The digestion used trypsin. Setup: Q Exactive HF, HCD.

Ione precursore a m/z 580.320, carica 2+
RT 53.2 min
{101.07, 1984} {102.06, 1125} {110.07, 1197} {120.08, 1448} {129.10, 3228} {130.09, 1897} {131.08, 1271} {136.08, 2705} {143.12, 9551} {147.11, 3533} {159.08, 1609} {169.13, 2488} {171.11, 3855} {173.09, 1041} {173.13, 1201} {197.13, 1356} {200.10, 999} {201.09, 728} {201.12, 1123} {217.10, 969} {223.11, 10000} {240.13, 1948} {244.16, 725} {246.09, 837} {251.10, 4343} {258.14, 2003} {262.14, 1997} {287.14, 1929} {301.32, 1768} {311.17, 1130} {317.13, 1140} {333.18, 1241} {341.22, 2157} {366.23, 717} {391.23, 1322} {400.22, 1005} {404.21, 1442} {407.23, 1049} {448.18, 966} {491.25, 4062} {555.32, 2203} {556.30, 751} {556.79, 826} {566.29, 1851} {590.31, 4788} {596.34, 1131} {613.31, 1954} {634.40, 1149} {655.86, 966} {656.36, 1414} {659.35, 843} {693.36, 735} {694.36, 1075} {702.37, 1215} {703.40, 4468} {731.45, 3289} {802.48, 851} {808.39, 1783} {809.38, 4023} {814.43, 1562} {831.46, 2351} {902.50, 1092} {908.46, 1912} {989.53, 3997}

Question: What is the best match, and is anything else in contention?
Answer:
1) GISAQIVSAADK, probability 99%

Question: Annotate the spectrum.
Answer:
147.11	y1
262.14	y2
333.18	y3
404.21	y4
491.25	y5
590.31	y6
703.40	y7
831.46	y8
989.53	y10
171.11	b2
258.14	b3
129.10	y1-H2O
130.09	y1-NH3
814.43	y8-NH3
407.23	y8-H2O++
240.13	b3-H2O
311.17	b4-H2O
143.12	a2
287.14	SAQ internal
341.22	QIV internal
400.22	ISAQ internal
101.07	imm Q

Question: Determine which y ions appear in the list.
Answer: y1, y2, y3, y4, y5, y6, y7, y8 and y10.

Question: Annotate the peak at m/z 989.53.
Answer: It is y10 at m/z 989.53: the last 10 residues (SAQIVSAADK), charge 1+.